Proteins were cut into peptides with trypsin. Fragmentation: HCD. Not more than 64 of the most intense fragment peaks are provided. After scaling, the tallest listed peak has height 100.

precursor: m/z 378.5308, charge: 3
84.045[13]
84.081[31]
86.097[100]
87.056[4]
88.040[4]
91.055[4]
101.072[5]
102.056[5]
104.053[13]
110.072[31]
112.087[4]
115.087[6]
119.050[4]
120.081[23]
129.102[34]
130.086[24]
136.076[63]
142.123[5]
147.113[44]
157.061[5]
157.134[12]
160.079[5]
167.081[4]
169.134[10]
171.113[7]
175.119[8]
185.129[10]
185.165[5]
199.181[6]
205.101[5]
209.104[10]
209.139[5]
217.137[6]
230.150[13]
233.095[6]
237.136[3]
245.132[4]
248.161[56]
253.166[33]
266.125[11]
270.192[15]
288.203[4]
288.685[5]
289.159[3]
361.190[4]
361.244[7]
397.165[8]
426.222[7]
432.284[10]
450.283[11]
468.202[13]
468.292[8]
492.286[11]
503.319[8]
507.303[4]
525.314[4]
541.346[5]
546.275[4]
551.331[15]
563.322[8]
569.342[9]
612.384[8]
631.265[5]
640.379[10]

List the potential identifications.
AHGMAYAALTK 0.99

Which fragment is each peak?
86.097 = imm(L/I) | 136.076 = imm(Y) | 248.161 = y2 | 147.113 = y1 | 129.102 = y1-H2O | 110.072 = imm(H) | 84.081 = imm(K-NH3) | 130.086 = y1-NH3 | 104.053 = imm(M) | 468.202 = b5 | 230.150 = y2-H2O | 157.134 = int(AL-CO) | 266.125 = b3 | 432.284 = y4 | 185.129 = int(AL) | 209.104 = b2 | 397.165 = b4 | 503.319 = y5 | 426.222 = y8-NH3^2+ | 361.244 = y3 | 631.265 = b6
Likely also present: LRPTTALMTK/3 at m/z 377.89, with 270.192 = b2 | 468.292 = b4 | 492.286 = y4 | 563.322 = y5 | 569.342 = b5 | 640.379 = b6